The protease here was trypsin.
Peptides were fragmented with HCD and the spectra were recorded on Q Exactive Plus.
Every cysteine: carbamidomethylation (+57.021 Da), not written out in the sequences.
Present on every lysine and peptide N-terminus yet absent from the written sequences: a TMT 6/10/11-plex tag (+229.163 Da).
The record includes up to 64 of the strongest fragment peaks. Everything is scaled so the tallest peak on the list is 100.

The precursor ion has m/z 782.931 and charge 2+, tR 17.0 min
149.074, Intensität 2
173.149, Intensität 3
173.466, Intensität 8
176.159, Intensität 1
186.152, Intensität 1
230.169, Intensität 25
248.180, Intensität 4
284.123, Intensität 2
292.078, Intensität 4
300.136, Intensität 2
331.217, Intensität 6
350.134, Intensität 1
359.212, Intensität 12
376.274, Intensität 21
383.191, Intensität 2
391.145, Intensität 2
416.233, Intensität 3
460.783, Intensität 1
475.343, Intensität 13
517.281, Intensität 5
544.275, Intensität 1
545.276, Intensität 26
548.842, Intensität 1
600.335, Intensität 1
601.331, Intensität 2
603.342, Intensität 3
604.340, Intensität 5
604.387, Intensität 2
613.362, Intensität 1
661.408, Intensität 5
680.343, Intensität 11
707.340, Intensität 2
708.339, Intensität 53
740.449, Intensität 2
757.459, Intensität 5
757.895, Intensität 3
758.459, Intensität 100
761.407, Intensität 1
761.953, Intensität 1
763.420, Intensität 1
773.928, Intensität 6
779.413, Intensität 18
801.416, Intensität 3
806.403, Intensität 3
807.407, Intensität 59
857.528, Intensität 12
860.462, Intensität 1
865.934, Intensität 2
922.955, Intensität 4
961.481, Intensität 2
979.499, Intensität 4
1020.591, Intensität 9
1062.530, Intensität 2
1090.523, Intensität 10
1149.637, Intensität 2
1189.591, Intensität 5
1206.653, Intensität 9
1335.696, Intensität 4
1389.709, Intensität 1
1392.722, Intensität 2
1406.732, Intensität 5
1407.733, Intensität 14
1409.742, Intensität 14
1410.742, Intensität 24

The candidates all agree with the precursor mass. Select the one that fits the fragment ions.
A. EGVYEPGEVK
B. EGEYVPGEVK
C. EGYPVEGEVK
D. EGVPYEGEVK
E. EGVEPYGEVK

The peptide is EGEYVPGEVK (B).

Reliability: 99%
What each peak is:
y5+: 758.459
b5+: 807.407
b4+: 708.339
b3+: 545.276
whole tag: 230.169
y1+: 376.274
a5+: 779.413
y2+: 475.343
b1+: 359.212
y6+: 857.528
a4+: 680.343
b8+: 1090.523
y9+: 1206.653
y7+: 1020.591
parent-H2O++: 773.928
a1+: 331.217
a3+: 517.281
b9+: 1189.591
y4+: 661.408
b2+: 416.233
a8+: 1062.530
y8+: 1149.637
b7+: 961.481
y5-H2O+: 740.449
y3+: 604.387
int PGE: 284.123
int VPGE: 383.191
int GEY: 350.134